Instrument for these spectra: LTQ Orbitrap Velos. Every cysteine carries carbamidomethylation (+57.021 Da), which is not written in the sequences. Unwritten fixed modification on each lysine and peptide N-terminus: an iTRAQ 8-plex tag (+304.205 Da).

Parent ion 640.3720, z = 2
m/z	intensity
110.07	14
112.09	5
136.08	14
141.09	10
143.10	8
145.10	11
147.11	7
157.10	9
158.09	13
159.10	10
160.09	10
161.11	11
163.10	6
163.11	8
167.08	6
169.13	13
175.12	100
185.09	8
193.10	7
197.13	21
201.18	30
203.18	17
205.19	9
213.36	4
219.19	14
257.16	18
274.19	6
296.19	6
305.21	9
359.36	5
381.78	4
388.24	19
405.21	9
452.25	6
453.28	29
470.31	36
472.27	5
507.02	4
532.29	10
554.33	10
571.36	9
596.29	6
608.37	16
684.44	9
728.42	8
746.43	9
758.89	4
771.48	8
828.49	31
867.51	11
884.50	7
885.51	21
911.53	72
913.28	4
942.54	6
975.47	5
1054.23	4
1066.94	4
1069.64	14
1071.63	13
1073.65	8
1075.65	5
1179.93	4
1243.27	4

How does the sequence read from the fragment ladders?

The 2+ precursor at m/z 640.3720 corresponds to a neutral mass of 1278.729 Da.

y-ion series, C-terminus onward, starting at 19.018 (water plus a proton):
y1 175.12: +156.10 = R
y2 274.19: +99.07 = V
y4 470.31: +196.12 = a gap that fits P + V (order open)
y5 571.36: +101.05 = T
y6 684.44: +113.08 = L/I
y7 771.48: +87.04 = S
y8 828.49: +57.01 = G
Interval from the last y ion to the full peptide (MH+): 451.25 = M(+15.99) with the terminal +304.21

b-ion series, N-terminus onward, starting at 1.007 (a proton):
b1 452.25: +451.24 = M(+15.99) with the terminal +304.21
b3 596.29: +144.04 = a gap that fits G + S (order open)

Combined: M(ox)GSLT<196.12>VR. These steps give only the mass of each gap. L stands for leucine or isoleucine, which have the same mass.

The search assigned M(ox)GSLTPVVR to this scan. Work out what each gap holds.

196.12: PV, 196.121 by calculation
Calculated mass 1278.727 Da; observed 1278.729 Da.

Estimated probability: 0.99
Fragment assignments:
y1 +R	175.12
y2 +V	274.19
y4 +PV	470.31
y5 +T	571.36
y6 +L	684.44
y7 +S	771.48
y8 +G	828.49
b1 +M(ox)	452.25
b3 +GS	596.29
y1-NH3	158.09
y2-NH3	257.16
y4-NH3	453.28
y5-NH3	554.33
b5-CH4SO	746.43
parent-CH4SO^2	608.37
internal PVV	296.19
imm(R-NH3)	112.09
cleaved tag	305.21